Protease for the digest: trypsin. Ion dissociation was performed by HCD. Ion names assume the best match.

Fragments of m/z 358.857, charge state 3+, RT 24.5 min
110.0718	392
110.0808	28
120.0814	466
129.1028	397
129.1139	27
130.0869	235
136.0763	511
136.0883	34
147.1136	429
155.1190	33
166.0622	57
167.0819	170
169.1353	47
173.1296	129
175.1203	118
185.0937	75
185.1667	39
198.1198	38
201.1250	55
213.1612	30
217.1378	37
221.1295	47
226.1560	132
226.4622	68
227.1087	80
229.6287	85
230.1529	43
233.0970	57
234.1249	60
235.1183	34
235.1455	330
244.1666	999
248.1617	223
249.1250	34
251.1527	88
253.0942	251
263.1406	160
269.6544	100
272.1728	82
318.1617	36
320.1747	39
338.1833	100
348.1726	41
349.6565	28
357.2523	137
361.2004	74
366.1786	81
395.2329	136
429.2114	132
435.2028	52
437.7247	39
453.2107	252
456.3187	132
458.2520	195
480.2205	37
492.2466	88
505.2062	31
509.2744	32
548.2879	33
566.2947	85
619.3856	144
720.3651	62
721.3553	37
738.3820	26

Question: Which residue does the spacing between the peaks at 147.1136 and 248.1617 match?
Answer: The gap comes to 101.0481. The residue that fits is threonine (T), residue mass 101.0477.

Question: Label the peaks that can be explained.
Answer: immonium H (110.0718), immonium F (120.0814), y(1)-H2O (129.1028), y(1)-NH3 (130.0869), y(1) (147.1136), a(2) (173.1296), y(3)++ (198.1198), b(2) (201.1250), b(4)++ (227.1087), y(2)-H2O (230.1529), y(2) (248.1617), b(3)-H2O (320.1747), b(3) (338.1833), LHD internal (366.1786), y(3) (395.2329), y(7)-NH3++ (429.2114), b(4)-H2O (435.2028), y(7)++ (437.7247), b(4) (453.2107), HDLN internal (480.2205), y(4)-NH3 (492.2466), y(4) (509.2744), b(5)-H2O (548.2879), b(5) (566.2947), y(6)-NH3 (720.3651)

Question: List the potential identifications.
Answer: SLHDLNFTK
Posterior probability: 99%
Not ruled out: -

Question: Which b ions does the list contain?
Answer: b2, b3, b4 and b5.

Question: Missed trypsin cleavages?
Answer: The peptide contains none.

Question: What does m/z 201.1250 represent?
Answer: m/z 201.1250, ion b(2), the first 2 residues (SL), charge 1+.

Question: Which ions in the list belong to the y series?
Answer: y1, y2, y3, y4 and y7.